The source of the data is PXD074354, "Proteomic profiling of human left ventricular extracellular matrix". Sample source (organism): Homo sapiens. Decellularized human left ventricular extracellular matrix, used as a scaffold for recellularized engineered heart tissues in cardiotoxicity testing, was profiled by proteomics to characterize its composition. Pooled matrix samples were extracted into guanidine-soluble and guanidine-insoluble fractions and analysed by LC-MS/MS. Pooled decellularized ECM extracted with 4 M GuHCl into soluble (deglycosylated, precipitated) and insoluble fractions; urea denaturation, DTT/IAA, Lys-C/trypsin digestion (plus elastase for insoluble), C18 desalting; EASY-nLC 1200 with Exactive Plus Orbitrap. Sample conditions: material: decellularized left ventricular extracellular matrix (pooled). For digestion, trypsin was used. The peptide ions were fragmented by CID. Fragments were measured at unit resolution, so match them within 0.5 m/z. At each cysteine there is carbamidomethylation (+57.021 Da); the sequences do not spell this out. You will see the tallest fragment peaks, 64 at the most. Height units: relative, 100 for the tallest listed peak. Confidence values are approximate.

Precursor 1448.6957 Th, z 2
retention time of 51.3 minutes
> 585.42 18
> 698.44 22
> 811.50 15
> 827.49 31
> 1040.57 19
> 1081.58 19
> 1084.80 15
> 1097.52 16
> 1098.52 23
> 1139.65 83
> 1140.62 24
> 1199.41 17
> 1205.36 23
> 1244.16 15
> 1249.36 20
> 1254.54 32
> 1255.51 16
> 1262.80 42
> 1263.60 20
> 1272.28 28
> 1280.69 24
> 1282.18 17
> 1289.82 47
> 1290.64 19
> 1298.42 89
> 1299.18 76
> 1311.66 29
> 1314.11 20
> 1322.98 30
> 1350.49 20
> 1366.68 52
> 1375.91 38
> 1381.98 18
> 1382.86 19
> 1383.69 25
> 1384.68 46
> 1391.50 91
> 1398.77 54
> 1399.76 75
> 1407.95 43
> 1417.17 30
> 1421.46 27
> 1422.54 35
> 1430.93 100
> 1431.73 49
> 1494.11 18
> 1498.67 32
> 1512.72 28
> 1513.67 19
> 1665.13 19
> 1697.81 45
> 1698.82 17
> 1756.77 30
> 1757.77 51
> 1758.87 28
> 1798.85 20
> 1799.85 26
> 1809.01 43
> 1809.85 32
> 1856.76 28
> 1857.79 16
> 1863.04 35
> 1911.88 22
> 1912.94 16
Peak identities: 1391.50 is y26^2, 1139.65 is y11, 1398.77 is y14, 1757.77 is b16, 1384.68 is b12, 1697.81 is y17, 1375.91 is b26^2, 1254.54 is y12, 1498.67 is b13, 827.49 is y8, 1322.98 is y25^2, 1311.66 is y13, 1512.72 is y15, 1856.76 is b17, 1758.87 is b16 13C, 1799.85 is y18 13C, 1140.62 is y11 13C, 1098.52 is b9, 1911.88 is y19, 698.44 is y7, 1798.85 is y18, 1081.58 is b9-NH3, 1040.57 is y10, 1513.67 is y15 13C, 585.42 is y6, 1698.82 is y17 13C, 1199.41 is b10, 1255.51 is y12 13C, 1857.79 is b17 13C, 1912.94 is y19 13C
Possible peptides:
#1 N(+0.98)HKEEMSQLTGQNSGDVNVEINVAPGK, probability 35%
#2 NHKEEMSQ(+0.98)LTGQNSGDVNVEINVAPGK, probability 25%
#3 NHKEEMSQLTGQN(+0.98)SGDVNVEINVAPGK, probability 20%
#4 NHKEEMSQLTGQ(+0.98)NSGDVNVEINVAPGK, probability 10%
From protein: Keratin, type I cytoskeletal 9 (KRT9, P35527) | Position in protein: 291-317 | Taxon: Homo sapiens | Measured neutral mass: 2895.377 Da